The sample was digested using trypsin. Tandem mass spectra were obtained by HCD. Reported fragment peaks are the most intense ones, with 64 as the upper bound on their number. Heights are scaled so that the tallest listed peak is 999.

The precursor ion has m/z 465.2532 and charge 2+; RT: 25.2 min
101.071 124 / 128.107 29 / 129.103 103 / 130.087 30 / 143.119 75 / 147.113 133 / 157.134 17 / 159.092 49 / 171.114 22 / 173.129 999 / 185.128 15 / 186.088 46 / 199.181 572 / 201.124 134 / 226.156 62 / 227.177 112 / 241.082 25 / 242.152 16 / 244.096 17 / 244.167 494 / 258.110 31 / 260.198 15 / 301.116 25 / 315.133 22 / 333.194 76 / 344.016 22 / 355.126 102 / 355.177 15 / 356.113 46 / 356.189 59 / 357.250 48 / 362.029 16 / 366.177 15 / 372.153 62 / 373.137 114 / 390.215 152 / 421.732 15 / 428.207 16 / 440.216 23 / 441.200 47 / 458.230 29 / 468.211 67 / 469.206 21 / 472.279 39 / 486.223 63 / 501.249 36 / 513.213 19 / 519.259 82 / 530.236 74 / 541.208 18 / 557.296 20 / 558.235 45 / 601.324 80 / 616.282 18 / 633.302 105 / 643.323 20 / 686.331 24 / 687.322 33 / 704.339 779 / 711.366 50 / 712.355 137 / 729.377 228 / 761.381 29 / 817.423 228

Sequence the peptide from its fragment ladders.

The precursor is at m/z 465.2532, its charge is 2+, and its neutral mass is 928.492 Da.

y series, C-terminal residue first, counted from water plus a proton (19.018):
y1 147.113: +128.095 = K
y2 244.167: +97.054 = P
y3 357.250: +113.083 = L/I
y4 472.279: +115.029 = D
y5 601.324: +129.045 = E
y6 729.377: +128.053 = Q
From the last y ion to the whole peptide (MH+): 200.12 = a gap (could be L/I + S, or T + V, in either order)

b ions in order from the N-terminus, measured from a proton (1.007):
b2 201.124: +200.117 = a gap (could be L/I + S, or T + V, in either order)
b4 458.230: +257.106 = a gap (could be A + W, or E + Q, in either order)
b6 686.331: +228.101 = a gap (could be D + L/I, or E + V, or M + P, or N + N, in either order)
From the last b ion up to MH+ less water: 225.16 = a gap (could be K + P, in either order)

Reading, N- to C-terminus: [200.117]QEDLPK (unresolved stretches are given as masses). L is written for L/I.

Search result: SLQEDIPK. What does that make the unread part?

SL weighs 200.116, for the gap of 200.117.
Calculated mass 928.487 Da; observed 928.492 Da.

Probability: 0.99
Matched peaks: 101.071 immonium Q, 129.103 y1-H2O, 130.087 y1-NH3, 147.113 y1, 173.129 a2, 201.124 b2, 226.156 y2-H2O, 242.152 int. LQ, 244.167 y2, 258.110 int. QE, 355.126 int. QED-H2O, 356.189 y6-H2O++, 357.250 y3, 373.137 int. QED, 421.732 y7++, 440.216 b4-H2O, 441.200 b4-NH3, 458.230 b4, 472.279 y4, 486.223 int. LQED, 601.324 y5, 686.331 b6, 711.366 y6-H2O, 712.355 y6-NH3, 729.377 y6
Probable co-eluting peptide: IIANEGWK (2+, m/z 465.76): 227.177 b2, 333.194 y2, 390.215 y3, 519.259 y4, 633.302 y5, 704.339 y6, 817.423 y7